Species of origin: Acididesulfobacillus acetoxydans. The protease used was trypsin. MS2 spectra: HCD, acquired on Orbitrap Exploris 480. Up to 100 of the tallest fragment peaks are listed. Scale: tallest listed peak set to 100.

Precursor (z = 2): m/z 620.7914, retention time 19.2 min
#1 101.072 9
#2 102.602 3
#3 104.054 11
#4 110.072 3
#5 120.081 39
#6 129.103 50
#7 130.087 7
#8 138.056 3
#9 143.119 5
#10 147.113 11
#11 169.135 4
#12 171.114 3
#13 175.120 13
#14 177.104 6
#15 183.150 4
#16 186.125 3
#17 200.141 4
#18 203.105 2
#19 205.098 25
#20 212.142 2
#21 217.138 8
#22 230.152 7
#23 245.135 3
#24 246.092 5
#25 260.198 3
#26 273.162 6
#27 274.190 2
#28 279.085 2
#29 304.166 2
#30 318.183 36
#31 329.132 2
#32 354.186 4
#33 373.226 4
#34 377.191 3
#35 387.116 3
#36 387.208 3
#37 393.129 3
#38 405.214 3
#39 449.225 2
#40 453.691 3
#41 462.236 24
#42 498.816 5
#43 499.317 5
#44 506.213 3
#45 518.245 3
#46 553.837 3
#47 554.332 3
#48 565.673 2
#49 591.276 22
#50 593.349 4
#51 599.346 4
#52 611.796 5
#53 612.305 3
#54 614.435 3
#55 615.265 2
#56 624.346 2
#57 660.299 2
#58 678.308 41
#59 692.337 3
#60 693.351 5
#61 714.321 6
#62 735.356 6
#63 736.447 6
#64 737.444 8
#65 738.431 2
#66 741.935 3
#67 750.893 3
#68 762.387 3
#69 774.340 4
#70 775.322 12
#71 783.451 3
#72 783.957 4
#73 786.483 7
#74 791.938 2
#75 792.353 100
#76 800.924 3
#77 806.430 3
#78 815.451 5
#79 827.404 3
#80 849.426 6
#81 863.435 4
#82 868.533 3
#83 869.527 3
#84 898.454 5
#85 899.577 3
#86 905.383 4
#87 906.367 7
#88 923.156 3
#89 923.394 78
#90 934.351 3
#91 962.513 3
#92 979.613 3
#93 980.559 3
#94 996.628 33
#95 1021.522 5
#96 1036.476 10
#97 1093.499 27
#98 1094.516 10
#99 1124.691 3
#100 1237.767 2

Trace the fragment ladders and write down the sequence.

The neutral mass calculated from the precursor m/z 620.7914 and charge 2+ is 1239.568 Da.

Reading from the C-terminal end, the y series starts at water plus a proton (19.018):
y1 175.120: +156.102 = R
y2 304.166: +129.046 = E
y3 405.214: +101.048 = T
y4 462.236: +57.022 = G
y5 591.276: +129.040 = E
y6 678.308: +87.032 = S
y7 792.353: +114.045 = N
y8 923.394: +131.041 = M
y9 1036.476: +113.082 = L/I
y10 1093.499: +57.023 = G
Gap from the last y ion to MH+: 147.08 = F

b ladder as read from the N-terminus, with a proton (1.007) as the base:
b2 205.098: +204.091 = perhaps F + G (order unknown)
b3 318.183: +113.085 = L/I
b4 449.225: +131.042 = M

The matching sequence is FGLMNSEGTER, which has a calculated mass of 1239.555 Da. The masses do not tell L from I, so that choice is not read from the ladders.

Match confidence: near certain, 99%
Interpreted peaks: 175.120 y1 | 304.166 y2 | 405.214 y3 | 462.236 y4 | 591.276 y5 | 678.308 y6 | 792.353 y7 | 923.394 y8 | 1036.476 y9 | 1093.499 y10 | 205.098 b2 | 318.183 b3 | 449.225 b4 | 660.299 y6-18 | 774.340 y7-18 | 775.322 y7-17 | 905.383 y8-18 | 906.367 y8-17 | 453.691 y8-17^2+ | 177.104 a2 | 143.119 internal GL-28 | 171.114 internal GL | 217.138 internal LM-28 | 245.135 internal LM | 246.092 internal MN | 104.054 imm M | 120.081 imm F